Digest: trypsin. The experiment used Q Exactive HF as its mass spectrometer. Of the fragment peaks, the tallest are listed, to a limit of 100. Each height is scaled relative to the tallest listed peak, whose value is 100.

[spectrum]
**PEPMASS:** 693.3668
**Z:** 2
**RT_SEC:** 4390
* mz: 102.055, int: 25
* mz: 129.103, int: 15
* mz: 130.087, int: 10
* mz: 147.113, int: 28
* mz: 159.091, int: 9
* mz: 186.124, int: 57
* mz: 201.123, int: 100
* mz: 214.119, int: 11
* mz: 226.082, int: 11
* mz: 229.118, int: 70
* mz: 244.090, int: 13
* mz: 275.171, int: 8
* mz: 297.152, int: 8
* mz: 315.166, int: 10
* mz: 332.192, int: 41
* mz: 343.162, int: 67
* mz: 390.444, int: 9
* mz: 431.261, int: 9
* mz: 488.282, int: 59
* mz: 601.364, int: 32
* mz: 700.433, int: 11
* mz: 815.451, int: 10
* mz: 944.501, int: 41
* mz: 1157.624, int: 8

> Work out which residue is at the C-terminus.
The residue is lysine (K).

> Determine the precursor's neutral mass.
It is 1384.719 Da, since (m/z − 1.00728) × 2 gives that value.

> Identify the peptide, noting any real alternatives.
VENVEDVLGVGQK
Certainty: confident, 99%

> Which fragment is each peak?
Imm-E at 102.055, y1-H2O at 129.103, y1-NH3 at 130.087, y1 at 147.113, int NV-CO at 186.124, a2 at 201.123, int NV at 214.119, int EN-H2O at 226.082, b2 at 229.118, int EN at 244.090, y2 at 275.171, a3 at 315.166, y3 at 332.192, b3 at 343.162, y4 at 431.261, y5 at 488.282, y6 at 601.364, y7 at 700.433, y9 at 944.501, y11 at 1157.624

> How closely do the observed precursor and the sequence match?
The m/z should be 693.3672 in theory, so the error is -0.5 ppm.

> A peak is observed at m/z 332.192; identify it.
m/z 332.192 = y3; the last 3 residues (GQK), charge 1+.